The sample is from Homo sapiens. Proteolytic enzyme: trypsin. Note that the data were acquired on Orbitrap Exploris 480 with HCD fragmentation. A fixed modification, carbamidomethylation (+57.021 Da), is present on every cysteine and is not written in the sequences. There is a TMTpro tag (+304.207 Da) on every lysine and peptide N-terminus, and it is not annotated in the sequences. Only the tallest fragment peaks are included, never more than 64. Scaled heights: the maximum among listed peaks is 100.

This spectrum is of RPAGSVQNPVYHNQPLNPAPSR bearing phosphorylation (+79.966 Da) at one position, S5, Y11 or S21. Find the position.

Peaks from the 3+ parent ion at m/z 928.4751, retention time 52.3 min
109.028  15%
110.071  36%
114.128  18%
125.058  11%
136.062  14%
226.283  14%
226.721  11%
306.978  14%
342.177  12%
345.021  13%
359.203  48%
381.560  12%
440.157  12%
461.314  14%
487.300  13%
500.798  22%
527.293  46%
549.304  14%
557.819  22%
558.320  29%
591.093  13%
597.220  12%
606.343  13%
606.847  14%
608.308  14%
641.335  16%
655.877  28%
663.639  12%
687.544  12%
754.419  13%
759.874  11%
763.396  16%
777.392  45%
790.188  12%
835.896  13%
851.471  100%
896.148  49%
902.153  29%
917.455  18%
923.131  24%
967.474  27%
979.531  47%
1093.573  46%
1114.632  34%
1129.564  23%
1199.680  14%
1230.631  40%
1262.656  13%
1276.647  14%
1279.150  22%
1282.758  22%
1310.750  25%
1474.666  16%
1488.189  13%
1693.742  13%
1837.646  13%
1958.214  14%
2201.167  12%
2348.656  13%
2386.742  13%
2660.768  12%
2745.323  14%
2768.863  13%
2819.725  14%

b10++ at 655.877, b8 at 1114.632 and b10 at 1310.750 can be explained by Y11 but not by S5. The evidence from y3 at 359.203, y8 at 851.471 and y9 at 979.531 fits Y11 and not S21. It sits on Y11: RPAGSVQNPVY[Phospho]HNQPLNPAPSR.

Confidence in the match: 99%
Fragment ions: 110.071 = immonium H | 342.177 = y3-NH3 | 359.203 = y3 | 440.157 = internal-PVY[Phospho] | 461.314 = b1 | 500.798 = b7++ | 527.293 = y5 | 549.304 = b8-NH3++ | 557.819 = b8++ | 558.320 = b8++ isotope | 606.343 = b9++ | 606.847 = b9++ isotope | 641.335 = y6 | 655.877 = b10++ | 754.419 = y7 | 777.392 = b11++ | 851.471 = y8 | 979.531 = y9 | 1093.573 = y10 | 1114.632 = b8 | 1230.631 = y11 | 1282.758 = a10 | 1310.750 = b10